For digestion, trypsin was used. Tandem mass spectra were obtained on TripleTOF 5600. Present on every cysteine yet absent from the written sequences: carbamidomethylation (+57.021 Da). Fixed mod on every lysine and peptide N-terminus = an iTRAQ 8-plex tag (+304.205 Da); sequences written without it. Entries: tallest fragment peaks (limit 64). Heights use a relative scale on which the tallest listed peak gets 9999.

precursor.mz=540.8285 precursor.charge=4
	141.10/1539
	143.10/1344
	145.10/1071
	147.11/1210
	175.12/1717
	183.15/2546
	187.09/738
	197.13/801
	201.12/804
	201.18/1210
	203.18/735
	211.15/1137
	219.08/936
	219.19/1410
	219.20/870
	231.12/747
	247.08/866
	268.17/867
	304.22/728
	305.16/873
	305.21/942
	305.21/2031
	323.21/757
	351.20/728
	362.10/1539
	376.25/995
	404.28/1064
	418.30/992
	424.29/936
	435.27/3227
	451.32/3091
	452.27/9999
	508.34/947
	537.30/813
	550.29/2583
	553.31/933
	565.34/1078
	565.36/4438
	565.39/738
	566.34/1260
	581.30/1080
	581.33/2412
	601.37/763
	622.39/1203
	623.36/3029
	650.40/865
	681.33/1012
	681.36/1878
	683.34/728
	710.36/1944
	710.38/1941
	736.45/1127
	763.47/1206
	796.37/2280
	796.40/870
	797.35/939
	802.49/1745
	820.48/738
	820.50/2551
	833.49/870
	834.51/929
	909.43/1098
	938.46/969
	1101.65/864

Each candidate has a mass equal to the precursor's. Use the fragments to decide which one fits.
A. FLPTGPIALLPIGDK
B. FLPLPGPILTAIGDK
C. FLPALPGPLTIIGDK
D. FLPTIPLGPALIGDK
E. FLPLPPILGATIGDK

A
b and y ion matches: 11 for A, 6 for B, 6 for C, 7 for D and 6 for E.

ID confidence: near certain
Ions assigned: cleaved tag at 305.21, a1 at 424.29, y1 at 451.32, b1 at 452.27, int PTGPIA at 537.30, b2 at 565.36, y2 at 566.34, y9++ at 622.39, y3 at 623.36, y4 at 736.45, b4 at 763.47, b5-H2O at 802.49, b5 at 820.48, y5 at 833.49, b8 at 1101.65